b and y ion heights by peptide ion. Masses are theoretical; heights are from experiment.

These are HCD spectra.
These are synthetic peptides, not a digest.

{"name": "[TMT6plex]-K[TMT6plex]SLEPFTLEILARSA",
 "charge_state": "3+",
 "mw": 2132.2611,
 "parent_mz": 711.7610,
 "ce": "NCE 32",
 "peakList": {"177.087": [0.02, "y2"], "294.218": [0.06, "b1 2+"], "333.188": [0.03, "y3"], "337.734": [0.06, "b2 2+"], "394.276": [0.17, "b3 2+"], "404.225": [0.07, "y4"], "458.797": [1.00, "b4 2+"], "487.287": [0.01, "y9 2+"], "507.323": [0.15, "b5 2+"], "517.309": [0.11, "y5"], "580.858": [0.21, "b6 2+"], "587.428": [0.02, "b1"], "609.348": [0.07, "y11 2+"], "630.393": [0.17, "y6"], "631.381": [0.27, "b7 2+"], "674.460": [0.01, "b2"], "687.924": [0.12, "b8 2+"], "752.445": [0.34, "b9 2+"], "759.436": [0.18, "y7"], "787.544": [0.03, "b3"], "808.987": [0.10, "b10 2+"], "865.529": [0.03, "b11 2+"], "872.520": [0.12, "y8"], "916.587": [0.14, "b4"], "973.568": [0.13, "y9"], "1120.636": [0.05, "y10"], "1217.689": [0.23, "y11"], "1261.756": [0.01, "b7"], "1346.731": [0.04, "y12"], "1459.816": [0.01, "y13"], "1546.848": [0.01, "y14"]}}

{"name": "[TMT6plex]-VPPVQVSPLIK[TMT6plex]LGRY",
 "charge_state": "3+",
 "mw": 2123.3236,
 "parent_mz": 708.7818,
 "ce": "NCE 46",
 "peakList": {"182.081": [0.01, "y1"], "329.239": [1.00, "b1"], "338.182": [0.02, "y2"], "395.204": [0.04, "y3"], "426.291": [0.12, "b2"], "489.819": [0.01, "y6 2+"], "508.288": [0.06, "y4"], "594.887": [0.07, "y8 2+"], "622.413": [0.22, "b4"], "638.403": [0.06, "y9 2+"], "687.937": [0.02, "y10 2+"], "750.471": [0.08, "b5"], "751.966": [0.03, "y11 2+"], "801.501": [0.01, "y12 2+"], "849.540": [0.03, "b6"], "850.027": [0.03, "y13 2+"], "865.546": [0.04, "y5"], "898.553": [0.03, "y14 2+"], "978.630": [0.03, "y6"], "1033.624": [0.01, "b8"], "1091.714": [0.02, "y7"], "1188.767": [0.10, "y8"], "1259.792": [0.02, "b10"], "1275.799": [0.08, "y9"], "1374.867": [0.03, "y10"], "1502.926": [0.02, "y11"]}}

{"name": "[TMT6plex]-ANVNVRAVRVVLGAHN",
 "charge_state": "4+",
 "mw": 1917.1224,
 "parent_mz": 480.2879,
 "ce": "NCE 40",
 "peakList": {"133.061": [0.42, "y1"], "270.120": [0.20, "y2"], "301.207": [0.11, "b1"], "398.178": [0.06, "y4"], "403.917": [0.29, "b9 3+"], "415.250": [0.47, "b2"], "430.930": [0.02, "y12 3+"], "436.940": [0.06, "b10 3+"], "442.269": [0.08, "b6 2+"], "469.963": [0.09, "b11 3+"], "477.788": [0.06, "b7 2+"], "507.658": [0.08, "b12 3+"], "511.262": [0.05, "y5"], "514.319": [0.18, "b3"], "526.665": [1.00, "b13 3+"], "527.322": [0.36, "b8 2+"], "550.344": [0.47, "b14 3+"], "596.030": [0.04, "b15 3+"], "596.357": [0.08, "y11 2+"], "605.372": [0.04, "b9 2+"], "610.331": [0.03, "y6"], "628.362": [0.17, "b4"], "645.891": [0.04, "y12 2+"], "727.430": [0.04, "b5"], "789.494": [0.16, "b13 2+"], "825.012": [0.04, "b14 2+"]}}

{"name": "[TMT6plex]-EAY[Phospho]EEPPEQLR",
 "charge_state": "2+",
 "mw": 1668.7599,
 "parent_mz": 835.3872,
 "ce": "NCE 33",
 "peakList": {"175.119": [0.29, "y1"], "288.203": [0.08, "y2"], "359.213": [0.32, "b1"], "416.262": [0.20, "y3"], "430.250": [0.14, "b2"], "545.304": [0.02, "y4"], "642.357": [0.06, "y5"], "673.280": [0.10, "b3"], "739.410": [1.00, "y6"], "802.322": [0.21, "b4"], "868.452": [0.12, "y7"], "931.365": [0.74, "b5"], "997.495": [0.04, "y8"], "1028.417": [0.06, "b6"], "1240.525": [0.04, "y9"], "1254.513": [0.07, "b8"], "1311.562": [0.12, "y10"], "1382.571": [0.03, "b9"], "1495.656": [0.06, "b10"]}}

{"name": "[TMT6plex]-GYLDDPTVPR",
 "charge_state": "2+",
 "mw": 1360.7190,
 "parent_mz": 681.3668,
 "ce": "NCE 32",
 "peakList": {"175.119": [0.03, "y1"], "272.172": [0.06, "y2"], "287.192": [0.02, "b1"], "450.255": [0.04, "b2"], "472.288": [0.01, "y4"], "563.339": [0.03, "b3"], "569.341": [1.00, "y5"], "678.366": [0.18, "b4"], "684.367": [0.09, "y6"], "793.393": [0.79, "b5"], "912.479": [0.01, "y8"], "991.493": [0.04, "b7"], "1090.562": [0.04, "b8"], "1187.615": [0.01, "b9"]}}